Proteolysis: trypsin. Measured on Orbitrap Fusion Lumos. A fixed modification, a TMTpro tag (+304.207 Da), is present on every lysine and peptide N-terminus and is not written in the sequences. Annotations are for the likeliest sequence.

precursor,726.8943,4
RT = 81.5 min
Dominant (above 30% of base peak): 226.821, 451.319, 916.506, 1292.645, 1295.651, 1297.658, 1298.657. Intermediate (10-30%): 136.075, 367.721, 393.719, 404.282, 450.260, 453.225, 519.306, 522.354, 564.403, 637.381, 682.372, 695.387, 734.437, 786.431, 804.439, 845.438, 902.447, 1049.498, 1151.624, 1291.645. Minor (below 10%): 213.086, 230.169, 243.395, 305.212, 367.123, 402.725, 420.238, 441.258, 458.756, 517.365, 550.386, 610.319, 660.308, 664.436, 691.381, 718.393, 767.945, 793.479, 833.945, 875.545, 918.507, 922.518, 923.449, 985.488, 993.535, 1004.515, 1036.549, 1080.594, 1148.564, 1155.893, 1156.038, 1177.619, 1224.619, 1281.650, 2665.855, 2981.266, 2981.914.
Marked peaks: [(136.075, "imm. Y"), (305.212, "whole tag"), (367.721, "y4(2+)"), (404.282, "b1"), (451.319, "y1"), (519.306, "b2"), (522.354, "y2"), (610.319, "int(PSPLSQ)"), (637.381, "y3"), (682.372, "b3"), (734.437, "y4"), (845.438, "b4"), (902.447, "b5"), (922.518, "y6"), (985.488, "b6-18"), (993.535, "y17-17(2+)")]
Candidate peptides:
1. VN(+0.98)YYGTPSPLSQVASISTPDAK 90%
PTMs: deamidation on N2; Calculated monoisotopic mass: 2903.5413 Da; Error: +2.3 ppm; Cleavages seen: 10 of 21; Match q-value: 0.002; Neutral mass: 2903.548 Da; Order not shown by the fragments: T6-I16, S17-T18